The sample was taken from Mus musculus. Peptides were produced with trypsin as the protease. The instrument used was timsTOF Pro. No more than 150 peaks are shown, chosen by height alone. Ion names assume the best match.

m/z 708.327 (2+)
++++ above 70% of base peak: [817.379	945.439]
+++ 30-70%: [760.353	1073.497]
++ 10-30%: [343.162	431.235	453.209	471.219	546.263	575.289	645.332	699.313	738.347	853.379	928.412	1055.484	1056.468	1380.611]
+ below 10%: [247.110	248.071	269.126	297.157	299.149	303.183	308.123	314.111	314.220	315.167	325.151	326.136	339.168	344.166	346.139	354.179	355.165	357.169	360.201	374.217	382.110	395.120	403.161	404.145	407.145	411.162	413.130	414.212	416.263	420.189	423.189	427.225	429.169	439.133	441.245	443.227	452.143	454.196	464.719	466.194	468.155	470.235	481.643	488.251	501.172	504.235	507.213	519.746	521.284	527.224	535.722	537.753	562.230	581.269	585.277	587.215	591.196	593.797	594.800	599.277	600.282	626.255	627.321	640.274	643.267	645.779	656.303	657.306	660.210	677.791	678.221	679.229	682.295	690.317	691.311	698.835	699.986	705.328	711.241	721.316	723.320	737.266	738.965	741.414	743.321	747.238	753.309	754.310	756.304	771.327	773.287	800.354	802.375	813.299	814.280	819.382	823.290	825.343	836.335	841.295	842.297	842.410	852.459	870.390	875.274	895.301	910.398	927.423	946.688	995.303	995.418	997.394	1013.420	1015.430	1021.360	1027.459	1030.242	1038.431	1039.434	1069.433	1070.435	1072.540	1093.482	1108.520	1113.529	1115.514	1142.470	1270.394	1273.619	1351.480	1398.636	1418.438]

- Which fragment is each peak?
  303.183 y2
315.167 a3
325.151 b3-H2O
326.136 b3-NH3
343.162 b3
344.166 b3 13C
374.217 y3
414.212 y4-NH3
431.235 y4
443.227 a4
453.209 b4-H2O
454.196 b4-NH3
471.219 b4
546.263 y5
581.269 b5-H2O
585.277 y11-NH3++
593.797 y11++
599.277 b5
600.282 b5 13C
627.321 y6-H2O
645.332 y6
656.303 b6
657.306 b6 13C
699.313 precursor-H2O++
743.321 y7-NH3
753.309 b7-H2O
754.310 b7-NH3
760.353 y7
771.327 b7
800.354 y8-NH3
817.379 y8
853.379 b8-NH3
870.390 b8
927.423 y9-H2O
928.412 y9-NH3
945.439 y9
1055.484 y10-H2O
1056.468 y10-NH3
1073.497 y10
1273.619 y12

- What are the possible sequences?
  (+27.99)-NSLQQGDVDGAQR - 0.85; another sequence or form - 0.15

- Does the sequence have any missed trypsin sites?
  No missed sites.

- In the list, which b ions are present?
  b3, b4, b5, b6, b7 and b8.

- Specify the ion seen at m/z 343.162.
  The identity of the m/z 343.162 peak is b3: the first 3 residues (NSL), charge 1+.

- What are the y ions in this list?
  y2, y3, y4, y5, y6, y7, y8, y9, y10, y11 and y12.